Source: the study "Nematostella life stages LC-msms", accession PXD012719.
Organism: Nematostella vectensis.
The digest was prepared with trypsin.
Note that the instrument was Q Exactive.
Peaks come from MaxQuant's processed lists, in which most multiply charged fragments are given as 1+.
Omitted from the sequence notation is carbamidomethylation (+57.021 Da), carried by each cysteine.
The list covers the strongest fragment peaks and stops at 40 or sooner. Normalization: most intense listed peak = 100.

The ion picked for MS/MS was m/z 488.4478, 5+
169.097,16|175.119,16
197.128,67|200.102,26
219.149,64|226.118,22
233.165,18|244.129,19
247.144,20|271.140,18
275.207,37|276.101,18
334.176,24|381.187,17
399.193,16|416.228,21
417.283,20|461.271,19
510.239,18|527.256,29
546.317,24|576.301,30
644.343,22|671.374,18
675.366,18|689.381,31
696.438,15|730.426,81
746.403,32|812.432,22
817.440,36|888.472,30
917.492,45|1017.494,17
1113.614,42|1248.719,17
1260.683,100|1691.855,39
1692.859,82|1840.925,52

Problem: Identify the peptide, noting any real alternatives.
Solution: QAAQQAMQEAHDKLAAAEEAAKK (0.99)

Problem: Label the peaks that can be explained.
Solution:
275.207	y2
417.283	y4
546.317	y5
675.366	y6
746.403	y7
817.440	y8
888.472	y9
1840.925	y17
200.102	b2
271.140	b3
399.193	b4
527.256	b5
1691.855	y16-H2O
1692.859	y16-NH3
381.187	b4-H2O

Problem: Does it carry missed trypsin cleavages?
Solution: 2 in total, after K13 and K22.

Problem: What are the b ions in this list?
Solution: b2, b3, b4 and b5.

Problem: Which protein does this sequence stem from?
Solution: Uncharacterized protein (NEMVEDRAFT_v1g232720, A7S562), residues 155 to 177.

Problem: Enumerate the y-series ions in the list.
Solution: y2, y4, y5, y6, y7, y8, y9 and y17.